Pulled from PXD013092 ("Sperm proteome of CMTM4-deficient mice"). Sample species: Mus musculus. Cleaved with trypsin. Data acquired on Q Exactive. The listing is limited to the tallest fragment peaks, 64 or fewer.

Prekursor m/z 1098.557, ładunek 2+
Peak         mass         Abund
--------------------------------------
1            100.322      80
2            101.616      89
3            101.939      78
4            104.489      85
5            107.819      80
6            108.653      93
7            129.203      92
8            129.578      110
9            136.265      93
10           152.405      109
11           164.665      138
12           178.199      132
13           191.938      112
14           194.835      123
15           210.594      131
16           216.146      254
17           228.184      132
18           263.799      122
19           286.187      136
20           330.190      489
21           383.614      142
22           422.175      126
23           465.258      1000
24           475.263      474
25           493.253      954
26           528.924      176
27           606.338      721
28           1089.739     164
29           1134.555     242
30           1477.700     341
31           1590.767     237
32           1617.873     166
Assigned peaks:
m/z 1134.56: y10
m/z 1477.70: y13
m/z 1590.77: y14
m/z 216.15: b1
m/z 330.19: b2
m/z 493.25: b3
m/z 606.34: b4
m/z 465.26: a3
Best candidate: (itraq4)-ANYLIVEDAIC(cam)NELGTTR (highly likely, 90%)
Modifications: an iTRAQ 4-plex tag on the N-terminus and carbamidomethylation on C11
Theoretical neutral mass: 2195.1014 Da
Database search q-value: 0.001
Protein: Probable C-mannosyltransferase DPY19L4 (Dpy19l4, A2AJQ3)
Residues: 637-654
Organism: Mus musculus
Neutral mass: 2195.099 Da